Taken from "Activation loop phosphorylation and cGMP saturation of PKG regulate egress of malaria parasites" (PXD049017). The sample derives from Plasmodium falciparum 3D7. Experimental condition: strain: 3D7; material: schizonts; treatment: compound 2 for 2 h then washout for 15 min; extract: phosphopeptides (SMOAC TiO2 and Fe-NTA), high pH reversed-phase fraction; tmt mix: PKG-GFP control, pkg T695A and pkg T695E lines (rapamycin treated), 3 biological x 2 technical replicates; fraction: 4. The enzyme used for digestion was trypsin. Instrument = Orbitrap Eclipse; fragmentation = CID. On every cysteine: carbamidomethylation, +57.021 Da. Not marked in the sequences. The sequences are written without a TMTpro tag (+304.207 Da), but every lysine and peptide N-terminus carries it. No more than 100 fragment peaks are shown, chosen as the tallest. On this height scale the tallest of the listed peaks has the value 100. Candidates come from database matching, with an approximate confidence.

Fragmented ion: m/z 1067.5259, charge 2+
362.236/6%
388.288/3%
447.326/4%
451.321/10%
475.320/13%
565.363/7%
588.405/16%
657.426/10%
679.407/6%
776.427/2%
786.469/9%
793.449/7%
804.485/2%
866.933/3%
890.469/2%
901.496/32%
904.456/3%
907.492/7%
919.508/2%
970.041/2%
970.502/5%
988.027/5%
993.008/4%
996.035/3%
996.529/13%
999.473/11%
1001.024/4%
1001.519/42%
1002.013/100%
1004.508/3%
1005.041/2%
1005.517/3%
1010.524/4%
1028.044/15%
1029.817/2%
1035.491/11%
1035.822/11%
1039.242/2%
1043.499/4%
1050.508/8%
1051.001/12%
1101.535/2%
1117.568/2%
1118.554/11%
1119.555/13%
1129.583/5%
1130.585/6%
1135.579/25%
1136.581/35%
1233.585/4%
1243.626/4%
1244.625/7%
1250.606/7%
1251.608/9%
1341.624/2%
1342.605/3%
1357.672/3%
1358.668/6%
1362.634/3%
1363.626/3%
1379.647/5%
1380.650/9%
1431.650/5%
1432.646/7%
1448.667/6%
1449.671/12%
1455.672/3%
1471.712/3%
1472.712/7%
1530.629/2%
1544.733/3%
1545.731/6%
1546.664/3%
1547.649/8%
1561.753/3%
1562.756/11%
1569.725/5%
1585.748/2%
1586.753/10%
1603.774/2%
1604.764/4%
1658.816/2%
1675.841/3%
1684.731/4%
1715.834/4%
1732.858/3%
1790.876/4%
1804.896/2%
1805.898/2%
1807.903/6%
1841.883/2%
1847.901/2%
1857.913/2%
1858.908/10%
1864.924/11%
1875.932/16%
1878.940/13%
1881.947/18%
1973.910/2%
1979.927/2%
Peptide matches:
- GLIS[Phospho]EDNNNNNNK (prob. 99%)
Monoisotopic mass: 2133.0349 Da | Intensity explained: 37% | Cleavages seen: 11 of 12 | Source protein: AP2 domain transcription factor, putative (PF3D7_1107800, Q8IIS4) | Position in protein: 125-137 | Neutral mass: 2133.037 Da | Residues the ladder does not order: none
Fragment assignments:
1136.58  y7 isotope
901.50  b6-H3PO4
1135.58  y7
588.41  b3
1119.56  y7-NH3 isotope
475.32  b2
1118.55  y7-NH3
999.47  b6
451.32  y1
657.43  b4-H3PO4
786.47  b5-H3PO4
1251.61  y8 isotope
565.36  y2
1250.61  y8
793.45  y4
907.49  y5
679.41  y3
362.24  b1
1448.67  y10-H3PO4
1130.59  b8-H3PO4 isotope
1379.65  y9
1129.58  b8-H3PO4
1243.63  b9-H3PO4
447.33  a2
1233.59  y8-NH3
1357.67  b10-H3PO4
1561.75  y11-H3PO4
1363.63  y9-NH3 isotope
1005.52  y6-NH3 isotope
1471.71  b11-H3PO4
1362.63  y9-NH3
1004.51  y6-NH3
890.47  y5-NH3
1585.75  b12-H3PO4
776.43  y4-NH3